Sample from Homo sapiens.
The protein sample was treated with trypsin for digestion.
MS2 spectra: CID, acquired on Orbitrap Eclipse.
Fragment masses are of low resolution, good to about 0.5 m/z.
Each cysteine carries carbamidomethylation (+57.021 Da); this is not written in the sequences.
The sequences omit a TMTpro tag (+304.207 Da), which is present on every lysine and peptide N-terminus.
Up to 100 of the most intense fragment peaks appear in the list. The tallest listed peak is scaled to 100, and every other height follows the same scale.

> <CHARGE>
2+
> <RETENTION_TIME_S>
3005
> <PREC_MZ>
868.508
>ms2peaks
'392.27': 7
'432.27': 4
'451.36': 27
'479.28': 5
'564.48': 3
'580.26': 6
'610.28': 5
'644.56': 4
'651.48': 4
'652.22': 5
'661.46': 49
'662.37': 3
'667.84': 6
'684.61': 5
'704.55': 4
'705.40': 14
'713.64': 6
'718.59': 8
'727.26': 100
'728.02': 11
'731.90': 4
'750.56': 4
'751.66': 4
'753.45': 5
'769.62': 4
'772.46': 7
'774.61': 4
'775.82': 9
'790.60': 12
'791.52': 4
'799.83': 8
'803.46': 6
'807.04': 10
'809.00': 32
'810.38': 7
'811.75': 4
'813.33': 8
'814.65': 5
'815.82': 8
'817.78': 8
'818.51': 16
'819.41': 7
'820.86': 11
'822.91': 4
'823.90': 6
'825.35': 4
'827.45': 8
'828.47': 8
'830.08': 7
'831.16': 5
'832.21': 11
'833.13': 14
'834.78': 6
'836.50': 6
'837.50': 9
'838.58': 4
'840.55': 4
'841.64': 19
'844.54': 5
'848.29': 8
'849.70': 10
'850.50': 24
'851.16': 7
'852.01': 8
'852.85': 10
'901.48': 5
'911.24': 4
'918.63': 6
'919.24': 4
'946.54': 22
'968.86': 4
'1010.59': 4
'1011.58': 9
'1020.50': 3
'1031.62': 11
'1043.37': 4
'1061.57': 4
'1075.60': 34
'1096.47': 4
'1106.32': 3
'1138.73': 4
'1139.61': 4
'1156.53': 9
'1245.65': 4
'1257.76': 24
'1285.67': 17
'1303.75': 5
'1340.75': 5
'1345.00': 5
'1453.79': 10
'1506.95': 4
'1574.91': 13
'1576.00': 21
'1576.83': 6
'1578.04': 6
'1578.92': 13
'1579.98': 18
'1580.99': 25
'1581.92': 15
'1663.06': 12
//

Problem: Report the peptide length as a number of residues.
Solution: 10 residues.

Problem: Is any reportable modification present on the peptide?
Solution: None to report.

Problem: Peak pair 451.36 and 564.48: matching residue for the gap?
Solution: The two peaks differ by 113.12; this matches leucine or isoleucine (L/I), residue mass 113.08.

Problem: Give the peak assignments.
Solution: {"y1": 451.36, "y2": 564.48, "y3": 661.46, "y4": 790.60, "y5": 918.63, "y6": 1031.62, "y8": 1257.76, "b1": 392.27, "b2": 479.28, "b4": 705.40, "b5": 818.51, "b6": 946.54, "b7": 1075.60, "b9": 1285.67, "y4-H2O": 772.46, "y5-NH3": 901.48, "y3 13C": 662.37, "y4 13C": 791.52, "b5 13C": 819.41}

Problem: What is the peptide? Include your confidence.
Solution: SSPEIQEPIK
Match probability: 99%